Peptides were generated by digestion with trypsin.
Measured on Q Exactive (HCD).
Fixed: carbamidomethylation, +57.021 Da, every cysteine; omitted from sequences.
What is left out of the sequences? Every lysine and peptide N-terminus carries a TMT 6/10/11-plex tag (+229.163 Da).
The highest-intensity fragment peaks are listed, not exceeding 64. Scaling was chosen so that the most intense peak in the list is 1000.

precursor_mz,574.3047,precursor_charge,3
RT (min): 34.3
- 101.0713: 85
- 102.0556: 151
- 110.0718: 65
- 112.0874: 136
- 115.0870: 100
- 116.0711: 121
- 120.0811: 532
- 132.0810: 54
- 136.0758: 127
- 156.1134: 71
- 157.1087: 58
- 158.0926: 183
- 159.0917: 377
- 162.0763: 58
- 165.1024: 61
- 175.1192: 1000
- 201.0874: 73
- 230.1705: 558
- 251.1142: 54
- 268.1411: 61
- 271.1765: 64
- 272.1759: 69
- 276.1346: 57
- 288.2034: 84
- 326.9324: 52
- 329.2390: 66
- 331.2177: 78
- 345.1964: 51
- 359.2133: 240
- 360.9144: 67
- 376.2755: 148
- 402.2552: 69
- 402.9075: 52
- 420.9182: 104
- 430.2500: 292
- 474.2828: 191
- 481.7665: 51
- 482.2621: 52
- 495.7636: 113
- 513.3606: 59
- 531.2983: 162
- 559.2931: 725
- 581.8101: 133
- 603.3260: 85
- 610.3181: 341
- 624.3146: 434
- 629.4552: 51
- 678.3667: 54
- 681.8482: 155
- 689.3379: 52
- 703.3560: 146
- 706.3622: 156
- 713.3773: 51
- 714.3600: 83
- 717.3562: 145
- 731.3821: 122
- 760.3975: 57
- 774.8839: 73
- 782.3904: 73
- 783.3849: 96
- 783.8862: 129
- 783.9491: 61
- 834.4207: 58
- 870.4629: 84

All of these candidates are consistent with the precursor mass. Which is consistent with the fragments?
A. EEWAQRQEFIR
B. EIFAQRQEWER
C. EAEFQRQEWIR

C, that is, EAEFQRQEWIR.

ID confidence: 99%
Peak annotations: 101.07 (immonium Q), 102.06 (immonium E), 112.09 (immonium R-NH3), 120.08 (immonium F), 157.11 (y1-H2O), 158.09 (y1-NH3), 159.09 (immonium W), 175.12 (y1), 201.09 (internal AE), 230.17 (tag ion), 271.18 (y2-NH3), 276.13 (internal FQ), 288.20 (y2), 331.22 (a1), 359.21 (b1), 402.26 (a2), 430.25 (b2), 474.28 (y3), 495.76 (b6²⁺), 531.30 (a3), 559.29 (b3), 581.81 (y8²⁺), 603.33 (y4), 624.31 (b8²⁺), 678.37 (a4), 681.85 (y10²⁺), 706.36 (b4), 713.38 (y5-H2O), 714.36 (y5-NH3), 717.36 (b9²⁺), 731.38 (y5), 834.42 (b5), 870.46 (y6-NH3)